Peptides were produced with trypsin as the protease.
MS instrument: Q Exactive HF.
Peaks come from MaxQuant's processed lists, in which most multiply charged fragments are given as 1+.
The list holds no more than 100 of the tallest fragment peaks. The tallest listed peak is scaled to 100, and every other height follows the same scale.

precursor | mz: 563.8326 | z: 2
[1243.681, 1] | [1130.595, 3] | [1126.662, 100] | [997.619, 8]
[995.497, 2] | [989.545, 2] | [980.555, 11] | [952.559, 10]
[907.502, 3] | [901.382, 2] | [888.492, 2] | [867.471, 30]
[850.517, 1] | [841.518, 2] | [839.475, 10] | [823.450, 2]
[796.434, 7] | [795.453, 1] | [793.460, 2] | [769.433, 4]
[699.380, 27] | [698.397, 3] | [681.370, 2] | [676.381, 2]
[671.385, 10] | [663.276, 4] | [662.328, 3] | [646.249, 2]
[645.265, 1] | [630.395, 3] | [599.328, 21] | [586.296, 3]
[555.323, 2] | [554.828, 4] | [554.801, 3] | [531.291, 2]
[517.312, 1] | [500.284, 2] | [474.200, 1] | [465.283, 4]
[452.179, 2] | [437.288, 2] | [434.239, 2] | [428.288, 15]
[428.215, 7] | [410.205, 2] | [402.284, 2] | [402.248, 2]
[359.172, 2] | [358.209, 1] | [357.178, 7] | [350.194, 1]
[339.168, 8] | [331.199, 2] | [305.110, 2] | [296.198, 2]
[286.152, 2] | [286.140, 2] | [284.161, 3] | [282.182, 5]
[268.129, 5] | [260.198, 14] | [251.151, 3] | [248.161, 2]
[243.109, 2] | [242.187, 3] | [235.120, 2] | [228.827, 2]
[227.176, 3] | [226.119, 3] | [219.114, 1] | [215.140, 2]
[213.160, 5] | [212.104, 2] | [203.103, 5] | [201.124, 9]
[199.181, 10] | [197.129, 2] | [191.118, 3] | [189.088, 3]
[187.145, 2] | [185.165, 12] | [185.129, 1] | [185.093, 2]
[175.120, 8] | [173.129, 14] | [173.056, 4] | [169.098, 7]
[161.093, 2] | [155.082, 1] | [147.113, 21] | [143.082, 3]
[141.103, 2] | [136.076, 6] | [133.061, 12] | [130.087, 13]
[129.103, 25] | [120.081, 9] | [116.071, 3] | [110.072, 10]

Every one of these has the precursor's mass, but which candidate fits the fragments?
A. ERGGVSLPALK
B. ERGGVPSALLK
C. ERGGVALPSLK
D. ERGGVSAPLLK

It is A, ERGGVSLPALK. b and y ions that find a matching peak: 13 for A, 8 for B, 8 for C and 9 for D.

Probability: 99%
Labelled peaks: y1-H2O 129.103, y1-NH3 130.087, y1 147.113, y2-H2O 242.187, y2 260.198, int LPA 282.182, b2 286.152, b7^2 350.194, y4 428.288, b9^2 434.239, parent-H2O^2 554.828, parent-NH3^2 555.323, b6 586.296, a7 671.385, b7-H2O 681.370, b7 699.380, b8 796.434, a9 839.475, y9 841.518, b9 867.471, a10 952.559, b10 980.555, y10 997.619, parent 1126.662